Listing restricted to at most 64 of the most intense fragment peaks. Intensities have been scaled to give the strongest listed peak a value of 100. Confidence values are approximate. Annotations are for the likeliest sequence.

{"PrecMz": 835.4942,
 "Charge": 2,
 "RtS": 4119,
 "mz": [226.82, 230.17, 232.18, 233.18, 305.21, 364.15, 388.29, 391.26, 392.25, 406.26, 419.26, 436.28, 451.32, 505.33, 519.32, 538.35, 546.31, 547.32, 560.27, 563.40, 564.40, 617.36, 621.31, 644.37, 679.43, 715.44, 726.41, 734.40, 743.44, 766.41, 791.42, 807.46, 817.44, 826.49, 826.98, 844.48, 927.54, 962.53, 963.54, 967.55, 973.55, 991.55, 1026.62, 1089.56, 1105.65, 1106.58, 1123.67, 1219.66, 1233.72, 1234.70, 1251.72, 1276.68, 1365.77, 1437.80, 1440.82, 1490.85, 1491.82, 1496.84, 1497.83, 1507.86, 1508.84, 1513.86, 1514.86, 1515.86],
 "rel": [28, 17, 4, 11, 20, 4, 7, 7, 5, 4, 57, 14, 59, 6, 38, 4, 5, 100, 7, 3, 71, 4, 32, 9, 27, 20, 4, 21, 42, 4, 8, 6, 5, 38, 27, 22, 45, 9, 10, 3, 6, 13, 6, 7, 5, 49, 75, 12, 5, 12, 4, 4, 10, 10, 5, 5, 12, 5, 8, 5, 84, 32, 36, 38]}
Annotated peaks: 305.21 = tag ion; 364.15 = TFD internal; 391.26 = a1; 419.26 = b1; 451.32 = y1; 519.32 = a2; 547.32 = b2; 560.27 = PVTFD internal; 564.40 = y2; 617.36 = y8-H2O++; 644.37 = b3; 679.43 = y3; 715.44 = a4; 726.41 = b4-NH3; 743.44 = b4; 826.49 = y4; 826.98 = prec-NH3++; 844.48 = b5; 927.54 = y5; 973.55 = b6-H2O; 991.55 = b6; 1026.62 = y6; 1089.56 = b7-NH3; 1105.65 = y7-H2O; 1106.58 = b7; 1123.67 = y7; 1219.66 = b8; 1233.72 = y8-H2O; 1234.70 = y8-NH3; 1251.72 = y8
Shortlist:
1. (tmtpro)-NQPVTFDLK(tmtpro) 0.99
Mods: a TMTpro tag on the N-terminus and a TMTpro tag on K9; Error: +2.5 ppm; Matched intensity: 63%; Cleavages seen: 8 of 8; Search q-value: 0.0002; Taxon: Bdellovibrio bacteriovorus; Precursor neutral mass: 1668.974 Da

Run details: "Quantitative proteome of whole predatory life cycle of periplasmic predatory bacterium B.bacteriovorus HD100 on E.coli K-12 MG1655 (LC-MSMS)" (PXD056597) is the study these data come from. This sample is of Bdellovibrio bacteriovorus HD100 origin. The proteins underwent trypsin digestion. Data acquired on Orbitrap Fusion Lumos.